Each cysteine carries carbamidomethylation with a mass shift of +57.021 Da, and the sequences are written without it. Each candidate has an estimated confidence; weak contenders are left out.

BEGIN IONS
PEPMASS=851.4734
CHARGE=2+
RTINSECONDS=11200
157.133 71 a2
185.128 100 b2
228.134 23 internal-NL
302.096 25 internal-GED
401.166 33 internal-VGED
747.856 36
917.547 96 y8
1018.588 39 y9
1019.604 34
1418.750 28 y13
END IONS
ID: ALVGEDVTPSVFNLLK
Certainty: 90%
Other candidates: none found
Monoisotopic mass: 1700.9349 Da
Mass error: -1.6 ppm
Bond coverage: 4 of 15

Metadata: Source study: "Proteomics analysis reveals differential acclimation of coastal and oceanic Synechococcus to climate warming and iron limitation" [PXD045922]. Protease used: trypsin. Spectrometer: Q Exactive.